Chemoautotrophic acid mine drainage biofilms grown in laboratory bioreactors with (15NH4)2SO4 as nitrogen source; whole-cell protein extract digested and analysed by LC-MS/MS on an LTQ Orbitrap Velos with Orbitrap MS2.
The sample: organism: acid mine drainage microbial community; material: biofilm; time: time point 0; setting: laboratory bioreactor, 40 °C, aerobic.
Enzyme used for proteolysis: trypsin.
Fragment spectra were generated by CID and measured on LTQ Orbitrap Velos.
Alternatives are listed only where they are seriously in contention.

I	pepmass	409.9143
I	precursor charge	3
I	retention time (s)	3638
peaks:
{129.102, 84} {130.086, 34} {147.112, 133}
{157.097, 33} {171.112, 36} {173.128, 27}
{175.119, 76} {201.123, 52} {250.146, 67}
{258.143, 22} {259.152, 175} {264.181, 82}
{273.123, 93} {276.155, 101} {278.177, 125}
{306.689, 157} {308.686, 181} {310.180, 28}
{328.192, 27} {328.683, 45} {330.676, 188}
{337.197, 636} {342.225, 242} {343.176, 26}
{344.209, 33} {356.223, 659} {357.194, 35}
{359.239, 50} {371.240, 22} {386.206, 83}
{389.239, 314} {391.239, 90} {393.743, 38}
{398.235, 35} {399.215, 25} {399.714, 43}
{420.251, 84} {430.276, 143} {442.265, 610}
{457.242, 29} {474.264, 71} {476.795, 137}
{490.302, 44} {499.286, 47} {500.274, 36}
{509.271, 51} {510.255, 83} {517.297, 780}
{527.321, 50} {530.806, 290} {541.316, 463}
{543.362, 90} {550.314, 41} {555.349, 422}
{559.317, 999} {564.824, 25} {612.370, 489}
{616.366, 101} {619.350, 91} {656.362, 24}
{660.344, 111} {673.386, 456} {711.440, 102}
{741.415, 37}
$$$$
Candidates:
* KLEALGVQIEK: 99%
Mods: none
Elemental formula: C55H98N14O17
Monoisotopic mass: 1226.7234 Da
Intensity explained: 66%
Bond coverage: 7 of 10
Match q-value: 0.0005
Peak labels:
ion	m/z
y1	147.112
y2	276.155
y3	389.239
y4	517.297
y4++	259.152
y5	616.366
y5++	308.686
y6	673.386
y6++	337.197
y7++	393.743
b4	442.265
b5	555.349
b5++	278.177
b6	612.370
b6++	306.689
b7	711.440
b7++	356.223
b8++	420.251
b9++	476.795
b10++	541.316
y1-H2O	129.102
y1-NH3	130.086
y2-H2O	258.143
y4-H2O	499.286
y4-NH3	500.274
y4-H2O++	250.146
y6-NH3	656.362
y6-H2O++	328.192
y6-NH3++	328.683
internal GV	157.097
internal LG	171.112